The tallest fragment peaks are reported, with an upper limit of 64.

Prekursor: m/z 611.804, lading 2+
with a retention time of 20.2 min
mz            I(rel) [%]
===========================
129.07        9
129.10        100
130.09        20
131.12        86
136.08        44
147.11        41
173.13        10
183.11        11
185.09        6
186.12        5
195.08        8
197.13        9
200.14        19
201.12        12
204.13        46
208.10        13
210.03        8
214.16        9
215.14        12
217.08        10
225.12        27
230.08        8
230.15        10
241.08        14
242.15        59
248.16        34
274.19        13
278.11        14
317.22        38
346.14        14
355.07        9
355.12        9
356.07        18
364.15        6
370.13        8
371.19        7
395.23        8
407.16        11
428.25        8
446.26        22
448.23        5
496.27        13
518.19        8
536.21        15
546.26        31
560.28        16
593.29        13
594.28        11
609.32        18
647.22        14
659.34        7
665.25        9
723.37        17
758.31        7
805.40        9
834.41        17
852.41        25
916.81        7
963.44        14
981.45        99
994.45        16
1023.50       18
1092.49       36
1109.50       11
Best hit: LQEENYELGK
How sure: 0.99
Modified residues: none; Chemical formula: C53H83N13O20; Calculated mass: 1221.5877 Da; Cleavages seen: 9 of 9; Precursor neutral mass: 1221.593 Da; Order taken from the database: none
Peak annotations: 129.10 = y1-18, 130.09 = y1-17, 136.08 = Imm-Y, 147.11 = y1, 186.12 = y2-18, 204.13 = y2, 214.16 = a2, 225.12 = b2-17, 242.15 = b2, 278.11 = int NY, 317.22 = y3, 371.19 = b3, 428.25 = y4-18, 446.26 = y4, 546.26 = y9-18^2, 609.32 = y5, 723.37 = y6, 852.41 = y7, 963.44 = y8-18, 981.45 = y8, 1092.49 = y9-17, 1109.50 = y9

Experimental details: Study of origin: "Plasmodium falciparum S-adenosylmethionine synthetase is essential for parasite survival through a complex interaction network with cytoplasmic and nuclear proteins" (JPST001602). Sample details: organism: Plasmodium falciparum; strain: NF54; extract: streptavidin pull-down of biotinylated proteins; method: nanoLC-MS/MS Orbitrap Exploris 480 DDA positive mode. Proteolysis was carried out with trypsin. Frag. method: HCD.